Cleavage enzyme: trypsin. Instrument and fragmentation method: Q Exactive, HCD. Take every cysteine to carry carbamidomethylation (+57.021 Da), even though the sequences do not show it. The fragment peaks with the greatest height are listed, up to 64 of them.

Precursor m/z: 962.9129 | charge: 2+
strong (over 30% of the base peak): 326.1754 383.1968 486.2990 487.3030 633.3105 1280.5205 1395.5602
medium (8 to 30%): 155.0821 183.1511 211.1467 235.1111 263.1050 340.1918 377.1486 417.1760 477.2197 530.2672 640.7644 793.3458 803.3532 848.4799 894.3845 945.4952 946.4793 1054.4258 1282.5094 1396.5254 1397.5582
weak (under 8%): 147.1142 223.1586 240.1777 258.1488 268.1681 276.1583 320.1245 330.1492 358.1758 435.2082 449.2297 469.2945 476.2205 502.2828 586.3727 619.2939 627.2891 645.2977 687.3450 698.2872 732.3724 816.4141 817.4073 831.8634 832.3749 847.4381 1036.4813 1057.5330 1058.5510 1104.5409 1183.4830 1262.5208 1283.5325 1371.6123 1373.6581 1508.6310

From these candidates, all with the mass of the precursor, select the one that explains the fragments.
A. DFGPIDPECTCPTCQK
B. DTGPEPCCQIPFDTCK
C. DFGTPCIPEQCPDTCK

Best fit: A
Matched b and y fragment ions: 17 for A, 1 for B and 5 for C.

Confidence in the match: 0.99
Assigned peaks:
mz,ion
147.1142,y1+
435.2082,y3+
633.3105,y5+
793.3458,y6+
894.3845,y7+
1054.4258,y8+
1183.4830,y9+
1280.5205,y10+
640.7644,y10++
1395.5602,y11+
698.2872,y11++
1508.6310,y12+
803.3532,y13++
831.8634,y14++
263.1050,b2+
320.1245,b3+
417.1760,b4+
530.2672,b5+
645.2977,b6+
258.1488,y2-NH3+
1262.5208,y10-H2O+
627.2891,b6-H2O+
235.1111,a2+
268.1681,internal GPI
326.1754,internal PID
383.1968,internal GPID